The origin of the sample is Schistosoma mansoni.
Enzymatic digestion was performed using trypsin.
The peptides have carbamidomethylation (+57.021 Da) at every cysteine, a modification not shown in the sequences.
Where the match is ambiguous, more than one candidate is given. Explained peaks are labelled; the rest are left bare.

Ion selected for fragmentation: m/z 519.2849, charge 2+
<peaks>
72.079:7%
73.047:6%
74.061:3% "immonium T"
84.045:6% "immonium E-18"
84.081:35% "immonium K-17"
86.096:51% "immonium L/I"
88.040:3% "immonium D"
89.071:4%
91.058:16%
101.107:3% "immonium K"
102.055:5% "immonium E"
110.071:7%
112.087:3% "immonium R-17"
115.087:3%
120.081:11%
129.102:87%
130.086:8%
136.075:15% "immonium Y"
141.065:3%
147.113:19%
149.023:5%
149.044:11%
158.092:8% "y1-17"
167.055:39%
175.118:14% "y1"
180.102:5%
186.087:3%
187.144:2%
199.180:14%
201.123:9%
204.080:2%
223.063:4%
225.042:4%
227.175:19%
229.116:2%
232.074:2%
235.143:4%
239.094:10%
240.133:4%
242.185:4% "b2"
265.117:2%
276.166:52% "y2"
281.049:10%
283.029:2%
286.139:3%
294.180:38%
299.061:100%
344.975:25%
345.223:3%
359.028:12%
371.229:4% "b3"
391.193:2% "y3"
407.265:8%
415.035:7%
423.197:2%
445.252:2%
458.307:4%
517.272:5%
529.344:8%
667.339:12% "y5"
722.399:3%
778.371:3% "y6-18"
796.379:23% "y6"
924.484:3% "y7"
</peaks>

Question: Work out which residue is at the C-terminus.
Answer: Arginine [R].

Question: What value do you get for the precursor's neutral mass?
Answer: Evaluating 2 × (m/z − 1.00728) gives 1036.555 Da.

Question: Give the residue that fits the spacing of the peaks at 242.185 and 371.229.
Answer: Spacing 129.044 -> glutamate (E), residue mass 129.043.

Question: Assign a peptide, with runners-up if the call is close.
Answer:
- LKEYLDTR | firm, 99%